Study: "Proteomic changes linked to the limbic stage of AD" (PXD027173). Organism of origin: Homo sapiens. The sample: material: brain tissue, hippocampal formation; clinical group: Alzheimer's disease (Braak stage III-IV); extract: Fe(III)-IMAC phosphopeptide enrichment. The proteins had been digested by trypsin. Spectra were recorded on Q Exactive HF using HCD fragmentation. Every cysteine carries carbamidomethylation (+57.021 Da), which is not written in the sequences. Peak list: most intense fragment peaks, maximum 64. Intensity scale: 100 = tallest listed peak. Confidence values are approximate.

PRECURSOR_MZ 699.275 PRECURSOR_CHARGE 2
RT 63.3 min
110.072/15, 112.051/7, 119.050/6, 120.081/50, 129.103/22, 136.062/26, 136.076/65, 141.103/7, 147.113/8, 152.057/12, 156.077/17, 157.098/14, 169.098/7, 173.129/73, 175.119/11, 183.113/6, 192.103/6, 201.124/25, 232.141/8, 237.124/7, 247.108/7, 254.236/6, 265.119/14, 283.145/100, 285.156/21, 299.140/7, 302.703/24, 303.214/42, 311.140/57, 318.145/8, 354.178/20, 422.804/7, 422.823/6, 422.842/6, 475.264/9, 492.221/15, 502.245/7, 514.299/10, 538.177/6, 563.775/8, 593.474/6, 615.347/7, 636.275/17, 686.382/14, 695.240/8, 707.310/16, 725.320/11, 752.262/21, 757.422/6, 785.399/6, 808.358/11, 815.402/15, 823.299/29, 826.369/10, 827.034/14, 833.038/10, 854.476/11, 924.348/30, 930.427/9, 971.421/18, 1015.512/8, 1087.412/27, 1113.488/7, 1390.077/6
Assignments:
y_1 +H	156.077
y_3 +PT	354.178
y_6 +SSS(ph)	695.240
y_7 +G	752.262
y_8 +A	823.299
y_9 +T	924.348
y_10 +Y	1087.412
b_2 +FY	311.140
y_8-H3PO4	725.320
y_9-H3PO4	826.369
a_2	283.145
internal YT-CO	237.124
internal YT-H2O	247.108
internal YT	265.119
imm(H)	110.072
imm(F)	120.081
imm(Y)	136.076
Peptide call: FYYTAGSSS(ph)PTH
Match probability: 70%
Competing matches: FYYTAGS(ph)SSPTH [15%]; FYYTAGSS(ph)SPTH [15%]
The peaks do not settle the modification site.
Protein: Claudin-11 (CLDN11, O75508); Protein positions: 190-201; Species: Homo sapiens